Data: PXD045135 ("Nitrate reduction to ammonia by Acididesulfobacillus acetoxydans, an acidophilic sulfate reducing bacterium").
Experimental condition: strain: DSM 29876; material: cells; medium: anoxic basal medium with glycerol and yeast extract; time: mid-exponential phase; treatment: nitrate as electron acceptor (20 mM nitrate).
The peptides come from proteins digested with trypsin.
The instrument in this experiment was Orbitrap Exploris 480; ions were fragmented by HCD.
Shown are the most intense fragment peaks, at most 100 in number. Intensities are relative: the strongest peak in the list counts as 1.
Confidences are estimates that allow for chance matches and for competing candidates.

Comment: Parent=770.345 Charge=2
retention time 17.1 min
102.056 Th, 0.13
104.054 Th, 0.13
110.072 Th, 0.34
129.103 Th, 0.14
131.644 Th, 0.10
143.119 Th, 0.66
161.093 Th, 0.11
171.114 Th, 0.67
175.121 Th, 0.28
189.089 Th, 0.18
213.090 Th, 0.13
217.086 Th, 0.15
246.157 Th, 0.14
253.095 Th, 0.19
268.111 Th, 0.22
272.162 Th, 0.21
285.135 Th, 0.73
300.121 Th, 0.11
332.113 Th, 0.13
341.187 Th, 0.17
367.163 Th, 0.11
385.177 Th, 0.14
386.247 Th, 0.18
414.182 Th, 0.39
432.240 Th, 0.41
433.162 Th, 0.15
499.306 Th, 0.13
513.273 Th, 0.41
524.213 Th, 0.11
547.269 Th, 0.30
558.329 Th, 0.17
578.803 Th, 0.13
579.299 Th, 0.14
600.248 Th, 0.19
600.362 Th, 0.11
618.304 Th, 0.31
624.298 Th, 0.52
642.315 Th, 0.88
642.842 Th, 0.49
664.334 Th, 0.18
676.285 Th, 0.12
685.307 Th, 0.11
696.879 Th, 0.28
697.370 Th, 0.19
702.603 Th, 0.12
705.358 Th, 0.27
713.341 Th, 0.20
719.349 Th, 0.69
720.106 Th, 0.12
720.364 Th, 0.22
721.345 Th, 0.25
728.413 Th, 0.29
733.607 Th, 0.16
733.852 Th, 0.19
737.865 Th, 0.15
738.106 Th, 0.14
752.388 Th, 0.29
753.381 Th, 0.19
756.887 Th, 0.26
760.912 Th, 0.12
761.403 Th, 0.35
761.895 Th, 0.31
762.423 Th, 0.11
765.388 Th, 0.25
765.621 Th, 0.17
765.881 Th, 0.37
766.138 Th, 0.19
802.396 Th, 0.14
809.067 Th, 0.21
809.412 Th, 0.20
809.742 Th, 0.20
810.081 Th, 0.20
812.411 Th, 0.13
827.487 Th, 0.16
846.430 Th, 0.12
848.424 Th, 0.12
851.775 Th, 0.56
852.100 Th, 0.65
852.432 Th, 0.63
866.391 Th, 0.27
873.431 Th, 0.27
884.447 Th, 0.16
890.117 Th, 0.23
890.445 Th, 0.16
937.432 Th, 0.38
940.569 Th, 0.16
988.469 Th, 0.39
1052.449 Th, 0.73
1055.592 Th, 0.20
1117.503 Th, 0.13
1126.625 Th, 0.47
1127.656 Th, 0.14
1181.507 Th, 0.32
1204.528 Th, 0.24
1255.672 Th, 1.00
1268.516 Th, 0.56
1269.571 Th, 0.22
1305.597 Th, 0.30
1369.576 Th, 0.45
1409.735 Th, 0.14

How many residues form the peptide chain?
14 amino acid residues.

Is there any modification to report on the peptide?
Yes, specifically oxidation on M8.

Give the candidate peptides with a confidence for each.
AVTSEDAM(ox)TADWAR, 99%

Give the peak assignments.
1052.449,y9
719.349,y6
171.114,b2
143.119,a2
1268.516,y11
1369.576,y12
432.240,y3
937.432,y8
1181.507,y10
618.304,y5
547.269,y4
175.121,y1
873.431,y8-CH4SO
866.391,y7
1204.528,y11-CH4SO
272.162,b3
341.187,b4-H2O
433.162,int(TSED)
246.157,y2
104.054,imm. M
102.056,imm. E
332.113,int(SED)
1117.503,y10-CH4SO
676.285,y12-H2O²⁺
Further peaks fit a co-eluting peptide: FHEADLVQTGPAVR, charge 2, m/z 770.41; its peaks: b2 285.135, b3 414.182, y5 499.306, b5 600.248, y7 728.413, y9 940.569, y10 1055.592, y11 1126.625, y12 1255.672